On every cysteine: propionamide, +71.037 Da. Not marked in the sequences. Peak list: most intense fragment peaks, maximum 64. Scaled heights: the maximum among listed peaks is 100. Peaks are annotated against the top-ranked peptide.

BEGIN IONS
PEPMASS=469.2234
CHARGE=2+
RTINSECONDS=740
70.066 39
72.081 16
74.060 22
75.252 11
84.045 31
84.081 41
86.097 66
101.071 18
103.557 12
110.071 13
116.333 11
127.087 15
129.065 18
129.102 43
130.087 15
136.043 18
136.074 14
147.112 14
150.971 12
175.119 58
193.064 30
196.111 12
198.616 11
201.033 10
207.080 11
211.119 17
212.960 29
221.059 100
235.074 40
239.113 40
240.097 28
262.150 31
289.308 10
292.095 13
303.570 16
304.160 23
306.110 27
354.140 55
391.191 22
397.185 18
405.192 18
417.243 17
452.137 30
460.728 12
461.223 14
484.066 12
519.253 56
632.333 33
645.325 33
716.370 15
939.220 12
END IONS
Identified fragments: imm E-H2O 84.045, imm L/I 86.097, imm Q 101.071, y1 175.119, a2 207.080, b2 235.074, y2 262.150, b3 306.110, y3 391.191, y4 519.253, y5 632.333
Call: M[+15.9949]SALQESR
Reliability: very strong, 99%
Modifications: oxidation on M1
Molecular formula: C36H64N12O15S
Calculated mass: 936.4335 Da
Precursor error: -1.3 ppm
Explained intensity: 31%
Backbone bonds with an ion: 6 of 7
Precursor neutral mass: 936.432 Da
Order taken from the database: M1-S2

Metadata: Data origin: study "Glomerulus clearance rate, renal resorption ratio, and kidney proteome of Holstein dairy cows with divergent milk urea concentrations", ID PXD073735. Sample source (organism): Bos taurus. The sample: strain: German Holstein; material: kidney cortex and medulla; medium: total mixed ration, 15% crude protein. Peptides were generated by digestion with trypsin. What were the spectra measured on? Q Exactive HF.